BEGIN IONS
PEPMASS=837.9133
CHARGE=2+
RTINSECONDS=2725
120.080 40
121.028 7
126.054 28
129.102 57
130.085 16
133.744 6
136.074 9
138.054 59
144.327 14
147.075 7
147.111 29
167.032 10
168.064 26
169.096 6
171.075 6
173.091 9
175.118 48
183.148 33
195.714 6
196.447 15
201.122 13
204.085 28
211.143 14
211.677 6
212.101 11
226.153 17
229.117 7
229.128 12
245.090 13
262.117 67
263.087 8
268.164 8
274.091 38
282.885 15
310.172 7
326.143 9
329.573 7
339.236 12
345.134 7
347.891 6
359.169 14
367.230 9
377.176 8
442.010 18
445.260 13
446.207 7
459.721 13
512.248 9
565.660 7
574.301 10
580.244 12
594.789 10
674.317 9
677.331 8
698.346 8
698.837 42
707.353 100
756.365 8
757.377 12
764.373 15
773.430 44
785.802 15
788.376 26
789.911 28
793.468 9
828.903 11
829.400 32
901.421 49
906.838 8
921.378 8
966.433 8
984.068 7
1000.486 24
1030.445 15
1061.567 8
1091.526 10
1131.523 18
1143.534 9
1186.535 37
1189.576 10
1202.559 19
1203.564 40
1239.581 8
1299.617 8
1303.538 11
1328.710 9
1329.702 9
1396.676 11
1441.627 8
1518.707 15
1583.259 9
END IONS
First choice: FNPIGVENTEENRR
Posterior probability: 0.99
Elemental formula: C70H111N23O25; Monoisotopic mass: 1673.8121 Da; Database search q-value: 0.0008; Source protein: Fructose-bisphosphate aldolase (ALDOC, A0A671WRF5); Protein's organism: Sparus aurata; Precursor neutral mass: 1673.812 Da; Order not shown by the fragments: G5-E7, N8-E10, N12-R13
What each peak is: 707.353: y12++; 262.117: b2; 175.118: y1; 698.837: y12-NH3++; 120.080: imm F; 1203.564: y10; 1186.535: y10-NH3; 829.400: prec-NH3++; 764.373: y13++; 1030.445: y8-NH3; 359.169: b3; 245.090: b2-NH3; 459.721: y7++; 445.260: y3; 757.377: b7; 828.903: prec-H2O++; 1396.676: y12-NH3; 574.301: y4; 367.230: int PIGV; 512.248: b5-NH3; 1299.617: y11-NH3; 698.346: y12-H2O++; 268.164: int PIG

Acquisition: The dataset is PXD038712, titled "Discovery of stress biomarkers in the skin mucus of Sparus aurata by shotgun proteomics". Species of origin: Sparus aurata. Conditions of this sample: material: skin mucus; treatment: hypoxia. The peptides come from proteins digested with trypsin. The instrument was Q Exactive.